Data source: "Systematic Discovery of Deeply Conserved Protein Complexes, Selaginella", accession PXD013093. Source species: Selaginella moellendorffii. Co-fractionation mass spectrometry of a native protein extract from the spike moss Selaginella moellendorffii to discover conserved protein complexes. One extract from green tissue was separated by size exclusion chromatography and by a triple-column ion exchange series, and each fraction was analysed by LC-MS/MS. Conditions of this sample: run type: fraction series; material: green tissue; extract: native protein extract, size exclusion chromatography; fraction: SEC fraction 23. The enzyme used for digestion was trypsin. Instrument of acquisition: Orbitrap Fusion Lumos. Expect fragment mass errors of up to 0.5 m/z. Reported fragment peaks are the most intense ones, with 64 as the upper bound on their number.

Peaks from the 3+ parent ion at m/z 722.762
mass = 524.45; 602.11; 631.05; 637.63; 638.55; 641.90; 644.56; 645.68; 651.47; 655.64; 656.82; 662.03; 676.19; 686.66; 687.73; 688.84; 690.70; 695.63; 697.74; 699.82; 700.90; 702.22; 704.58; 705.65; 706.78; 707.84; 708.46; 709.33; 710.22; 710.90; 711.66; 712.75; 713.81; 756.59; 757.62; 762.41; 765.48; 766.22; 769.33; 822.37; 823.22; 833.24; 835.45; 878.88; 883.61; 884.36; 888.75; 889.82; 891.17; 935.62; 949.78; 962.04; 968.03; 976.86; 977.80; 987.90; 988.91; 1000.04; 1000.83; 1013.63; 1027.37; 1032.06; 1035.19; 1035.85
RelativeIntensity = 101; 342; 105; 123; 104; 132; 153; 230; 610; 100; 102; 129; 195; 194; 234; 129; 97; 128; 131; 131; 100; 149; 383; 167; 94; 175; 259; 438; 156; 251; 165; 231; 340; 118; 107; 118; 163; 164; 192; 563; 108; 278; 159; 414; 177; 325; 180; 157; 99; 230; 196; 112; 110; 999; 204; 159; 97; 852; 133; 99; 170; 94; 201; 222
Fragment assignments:
y18²⁺ 1000.04
y15²⁺ 822.37
y13²⁺ 709.33
y16²⁺ 878.88
y11²⁺ 602.11
y19²⁺ 1035.19
y14²⁺ 765.48
y6 644.56
b5 524.45
Peptide matches: {"PAELLILVDSKVDEIVTALK": "99%"}
Modifications: none; Monoisotopic mass: 2165.2559 Da; Share of listed intensity explained: 24%; Neutral mass: 2165.264 Da